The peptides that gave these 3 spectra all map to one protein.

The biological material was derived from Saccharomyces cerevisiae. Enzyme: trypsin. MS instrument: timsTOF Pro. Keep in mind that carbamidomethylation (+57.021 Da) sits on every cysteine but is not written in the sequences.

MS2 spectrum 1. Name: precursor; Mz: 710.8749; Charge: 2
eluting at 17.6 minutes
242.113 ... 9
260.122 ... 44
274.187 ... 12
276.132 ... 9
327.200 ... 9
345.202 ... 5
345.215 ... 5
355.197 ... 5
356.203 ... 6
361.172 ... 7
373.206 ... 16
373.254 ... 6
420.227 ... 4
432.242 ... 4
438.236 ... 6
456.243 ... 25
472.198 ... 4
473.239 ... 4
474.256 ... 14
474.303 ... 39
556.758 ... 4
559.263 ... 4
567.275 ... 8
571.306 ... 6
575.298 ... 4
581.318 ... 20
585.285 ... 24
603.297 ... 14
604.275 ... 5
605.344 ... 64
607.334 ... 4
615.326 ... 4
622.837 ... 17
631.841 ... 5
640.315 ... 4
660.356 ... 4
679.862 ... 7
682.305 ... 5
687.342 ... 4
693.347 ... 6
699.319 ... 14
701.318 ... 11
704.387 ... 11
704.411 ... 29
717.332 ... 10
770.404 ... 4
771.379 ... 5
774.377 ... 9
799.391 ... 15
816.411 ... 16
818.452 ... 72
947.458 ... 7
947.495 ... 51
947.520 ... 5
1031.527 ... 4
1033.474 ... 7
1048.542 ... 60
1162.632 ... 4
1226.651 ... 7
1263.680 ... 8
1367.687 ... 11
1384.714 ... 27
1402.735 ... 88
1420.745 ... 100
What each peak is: 1420.745: precursor; 818.452: y7; 605.344: y5; 1048.542: y9; 947.495: y8; 260.122: b3; 474.303: y4; 704.411: y6; 456.243: b5-H2O; 585.285: b6-H2O; 581.318: y10 2+; 622.837: y11-H2O 2+; 816.411: b8; 373.206: b4; 799.391: b8-NH3; 474.256: b5; 603.297: b6; 274.187: y2; 717.332: b7; 242.113: b3-H2O; 947.458: b9; 373.254: y3; 355.197: b4-H2O; 631.841: y11 2+; 345.215: a4; 660.356: y12 2+; 1031.527: y9-NH3
ID: TGTLTENVMTVVR (near certain, 99%)

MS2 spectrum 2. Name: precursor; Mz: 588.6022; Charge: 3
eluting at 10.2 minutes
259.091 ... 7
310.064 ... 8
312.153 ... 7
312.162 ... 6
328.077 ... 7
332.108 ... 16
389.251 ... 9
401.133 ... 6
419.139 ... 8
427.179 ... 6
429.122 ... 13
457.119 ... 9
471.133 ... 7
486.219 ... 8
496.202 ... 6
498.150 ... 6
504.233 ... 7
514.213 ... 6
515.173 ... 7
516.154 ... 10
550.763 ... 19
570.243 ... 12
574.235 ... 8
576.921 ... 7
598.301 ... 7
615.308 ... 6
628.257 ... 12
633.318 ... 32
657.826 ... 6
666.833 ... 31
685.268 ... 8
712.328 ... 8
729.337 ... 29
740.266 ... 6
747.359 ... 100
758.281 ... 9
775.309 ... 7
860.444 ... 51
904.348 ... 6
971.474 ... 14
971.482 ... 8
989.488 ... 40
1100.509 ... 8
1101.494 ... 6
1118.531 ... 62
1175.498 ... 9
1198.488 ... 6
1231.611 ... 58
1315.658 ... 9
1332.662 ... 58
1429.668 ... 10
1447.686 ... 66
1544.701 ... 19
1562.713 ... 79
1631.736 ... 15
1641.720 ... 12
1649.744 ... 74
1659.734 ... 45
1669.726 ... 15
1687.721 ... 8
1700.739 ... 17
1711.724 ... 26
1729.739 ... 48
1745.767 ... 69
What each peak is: 747.359: y6; 1562.713: y13; 1649.744: y14; 1447.686: y12; 1118.531: y9; 1332.662: y11; 1231.611: y10; 860.444: y7; 989.488: y8; 633.318: y5; 666.833: y11 2+; 1544.701: y13-H2O; 550.763: y9-H2O 2+; 332.108: internal-DDT; 1631.736: y14-H2O; 628.257: b6-H2O; 516.154: b5-NH3; 1429.668: y12-H2O; 389.251: y3; 758.281: b7-NH3; 1100.509: y9-H2O; 419.139: internal-SDDT; 971.482: y8-H2O; 486.219: internal-EEIN; 775.309: b7; 259.091: internal-EE; 515.173: b5-H2O; 657.826: y11-H2O 2+; 615.308: y5-H2O; 1101.494: y9-NH3; 904.348: b8
ID: NSDDTLEEINEDNKK (near certain, 99%)

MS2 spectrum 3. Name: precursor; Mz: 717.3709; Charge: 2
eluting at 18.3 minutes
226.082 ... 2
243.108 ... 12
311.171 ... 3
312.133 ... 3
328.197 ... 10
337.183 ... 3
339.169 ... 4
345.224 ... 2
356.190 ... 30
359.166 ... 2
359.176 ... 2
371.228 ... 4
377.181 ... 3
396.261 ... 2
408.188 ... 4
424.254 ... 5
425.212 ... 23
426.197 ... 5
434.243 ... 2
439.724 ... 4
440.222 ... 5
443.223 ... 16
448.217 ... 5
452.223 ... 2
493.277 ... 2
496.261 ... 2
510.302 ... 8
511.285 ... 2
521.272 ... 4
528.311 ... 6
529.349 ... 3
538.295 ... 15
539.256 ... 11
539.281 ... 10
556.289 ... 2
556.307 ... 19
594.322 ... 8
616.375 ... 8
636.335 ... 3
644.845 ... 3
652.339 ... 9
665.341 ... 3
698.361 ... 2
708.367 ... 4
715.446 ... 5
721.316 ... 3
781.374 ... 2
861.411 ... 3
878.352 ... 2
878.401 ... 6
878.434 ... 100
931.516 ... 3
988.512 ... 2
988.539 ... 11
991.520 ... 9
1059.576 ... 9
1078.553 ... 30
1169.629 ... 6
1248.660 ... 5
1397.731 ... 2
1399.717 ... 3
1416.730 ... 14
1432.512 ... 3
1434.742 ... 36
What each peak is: 878.434: y7; 356.190: b4; 1078.553: y9; 425.212: b5-H2O; 556.307: b6; 443.223: b5; 538.295: b6-H2O; 243.108: b3; 539.256: y4; 539.281: b6-NH3; 328.197: a4; 652.339: y5; 991.520: y8; 528.311: a6; 426.197: b5-NH3; 1248.660: y11; 439.724: y7 2+; 708.367: precursor-H2O 2+; 371.228: internal-GISL; 339.169: b4-NH3; 861.411: y7-NH3; 636.335: b7-NH3; 781.374: y6; 496.261: y8 2+; 226.082: b3-NH3; 452.223: y3
ID: NAGISLPEISNYR (near certain, 99%)

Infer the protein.
Calcium-transporting ATPase 2 (PMC1, P38929).

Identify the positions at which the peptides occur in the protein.
NAGISLPEISNYR (71-83), TGTLTENVMTVVR (447-459), NSDDTLEEINEDNKK (658-672).

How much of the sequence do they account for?
Of the 1173 residues in the protein, the peptides cover 41, or 3%.